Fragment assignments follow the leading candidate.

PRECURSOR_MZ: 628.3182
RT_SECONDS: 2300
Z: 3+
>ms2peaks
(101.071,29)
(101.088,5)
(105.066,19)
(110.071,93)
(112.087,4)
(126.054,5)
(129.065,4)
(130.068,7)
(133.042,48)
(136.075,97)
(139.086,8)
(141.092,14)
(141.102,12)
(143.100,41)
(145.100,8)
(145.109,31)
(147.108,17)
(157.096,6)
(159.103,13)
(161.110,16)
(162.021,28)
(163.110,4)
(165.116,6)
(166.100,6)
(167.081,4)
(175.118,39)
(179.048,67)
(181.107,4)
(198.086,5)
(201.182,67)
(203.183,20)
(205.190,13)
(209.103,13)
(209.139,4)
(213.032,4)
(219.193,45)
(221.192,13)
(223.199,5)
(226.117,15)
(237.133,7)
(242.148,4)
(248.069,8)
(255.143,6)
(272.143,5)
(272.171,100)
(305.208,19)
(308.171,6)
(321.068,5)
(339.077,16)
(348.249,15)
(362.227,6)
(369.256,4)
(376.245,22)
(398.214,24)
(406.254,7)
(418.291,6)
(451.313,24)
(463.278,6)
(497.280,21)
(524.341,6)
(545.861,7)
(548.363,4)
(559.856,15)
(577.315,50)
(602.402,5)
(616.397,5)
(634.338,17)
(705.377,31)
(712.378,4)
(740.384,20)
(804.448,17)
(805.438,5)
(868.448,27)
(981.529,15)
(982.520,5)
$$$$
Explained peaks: y1 +R at 175.118, y2 +P at 272.171, b1 +(+304.21)-T at 406.254, b2 +G at 463.278, b3 +N at 577.315, b4 +Y at 740.384, b5 +Q at 868.448, b6 +L at 981.529, y2-NH3 at 255.143, y4-H3PO4 at 398.214, y5-H3PO4 at 497.280, y6-H3PO4 at 634.338, y7-H3PO4 at 705.377, y8-H3PO4 at 804.448, int VG at 157.096, int AH-CO at 181.107, int AH at 209.103, int HV-CO at 209.139, int HV at 237.133, int QL at 242.148, int VAH at 308.171, immonium Q at 101.071, immonium H at 110.071, immonium R-NH3 at 112.087, immonium Y at 136.075
Call: (+304.21)-TGNYQLVAHVGS(+79.97)PR (0.99)
Theoretical neutral mass: 1881.9405 Da
Precursor mass error: -4.1 ppm
Intensity explained: 47%
Cleavages seen: 8 of 13
Observed mass: 1881.933 Da

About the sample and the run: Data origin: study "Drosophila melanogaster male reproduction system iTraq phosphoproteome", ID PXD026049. The sample is from Drosophila melanogaster. The sample: material: male reproductive system (testis, accessory gland, ejaculatory duct, ejaculatory bulb); extract: TiO2 phosphopeptide enrichment; mixed conditions: Wolbachia wMel-infected and uninfected males, 3 replicates each. Proteolysis was carried out with trypsin. Instrument used: Q Exactive HF. Fragmentation used: HCD.